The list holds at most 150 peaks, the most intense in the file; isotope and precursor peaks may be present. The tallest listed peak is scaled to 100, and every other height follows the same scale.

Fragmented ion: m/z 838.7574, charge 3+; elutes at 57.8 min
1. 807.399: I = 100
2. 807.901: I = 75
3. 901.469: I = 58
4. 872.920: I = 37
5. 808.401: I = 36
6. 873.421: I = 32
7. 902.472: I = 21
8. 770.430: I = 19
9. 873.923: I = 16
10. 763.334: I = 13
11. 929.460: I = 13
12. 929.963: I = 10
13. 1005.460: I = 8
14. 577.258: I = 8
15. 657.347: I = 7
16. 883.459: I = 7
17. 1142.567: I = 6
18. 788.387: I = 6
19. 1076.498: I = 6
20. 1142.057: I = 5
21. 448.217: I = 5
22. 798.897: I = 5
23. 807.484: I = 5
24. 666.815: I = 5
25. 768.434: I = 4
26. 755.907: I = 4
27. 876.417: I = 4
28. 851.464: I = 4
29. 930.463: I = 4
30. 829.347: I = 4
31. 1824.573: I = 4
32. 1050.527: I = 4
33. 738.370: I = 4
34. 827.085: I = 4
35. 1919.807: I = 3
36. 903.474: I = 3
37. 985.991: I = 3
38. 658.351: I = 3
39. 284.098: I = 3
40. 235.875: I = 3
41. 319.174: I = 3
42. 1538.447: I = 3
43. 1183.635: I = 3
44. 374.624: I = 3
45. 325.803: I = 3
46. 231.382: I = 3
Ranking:
- IDSVEILMPALQQAELWEESGR	near certain
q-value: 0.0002
Source protein: Proline--tRNA ligase (proS, Q99UK9)
Organism: Staphylococcus aureus
Fragment assignments: y3 (319.17); y4 (448.22); y5 (577.26); y6 (763.33); y7 (876.42); y8 (1005.46); y9 (1076.50); y11(2+) (666.82); y14(2+) (807.40); y15(2+) (872.92); y16(2+) (929.46); y17(2+) (985.99); y18(2+) (1050.53); b6 (657.35); b7 (770.43); b8 (901.47); y14-NH3(2+) (798.90); b8-H2O (883.46); b6 M+1 (658.35); y14(2+) M+1 (807.90); y14(2+) M+2 (808.40); y15(2+) M+1 (873.42); y15(2+) M+2 (873.92); b8 M+1 (902.47); b8 M+2 (903.47); y16(2+) M+1 (929.96); y16(2+) M+2 (930.46)

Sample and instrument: The sample originates from Staphylococcus aureus. Live cells labelled with biotinylated probes (2 µM) or DMSO, lysed in RIPA, streptavidin enrichment, on-bead trypsin digestion, C18 cleanup; nanoLC C18 60 min gradient, Orbitrap Exploris 480 DDA Top20; Proteome Discoverer 2.5. The protein sample was treated with trypsin for digestion. Fragmentation used: CID.